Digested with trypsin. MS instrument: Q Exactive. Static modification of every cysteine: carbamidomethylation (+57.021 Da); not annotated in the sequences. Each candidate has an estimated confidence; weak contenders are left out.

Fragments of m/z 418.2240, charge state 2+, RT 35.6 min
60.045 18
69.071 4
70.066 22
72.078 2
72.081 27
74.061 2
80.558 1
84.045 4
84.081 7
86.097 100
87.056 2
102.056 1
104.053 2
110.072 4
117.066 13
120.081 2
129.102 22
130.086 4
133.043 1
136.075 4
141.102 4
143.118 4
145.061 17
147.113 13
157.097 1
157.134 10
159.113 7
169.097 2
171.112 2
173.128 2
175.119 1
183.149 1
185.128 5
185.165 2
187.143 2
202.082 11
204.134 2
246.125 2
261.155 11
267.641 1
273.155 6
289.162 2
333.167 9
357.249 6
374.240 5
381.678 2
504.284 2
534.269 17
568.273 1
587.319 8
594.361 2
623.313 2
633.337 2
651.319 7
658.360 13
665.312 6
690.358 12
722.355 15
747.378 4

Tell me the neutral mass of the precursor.
A neutral mass of 834.433 Da follows from (m/z − 1.00728) × 2.

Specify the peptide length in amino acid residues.
Peptide length = 7 residues.

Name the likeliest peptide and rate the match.
* IAM[Oxidation]M[Oxidation]PIK: high, 99%

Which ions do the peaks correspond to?
imm. P = 70.066 | imm. K-NH3 = 84.081 | imm. L/I = 86.097 | imm. M = 104.053 | y1-H2O+ = 129.102 | y1-NH3+ = 130.086 | y1+ = 147.113 | a2+ = 157.134 | b2+ = 185.128 | y3+ = 357.249 | y4+ = 504.284 | y5-CH4SO+ = 587.319 | y5+ = 651.319 | y6-CH4SO+ = 658.360 | y6+ = 722.355

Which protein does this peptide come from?
Photosystem I P700 chlorophyll a apoprotein A1 (psaA, A0T0M8, Thalassiosira pseudonana), residues 521 to 527 (shared; other genes: 1).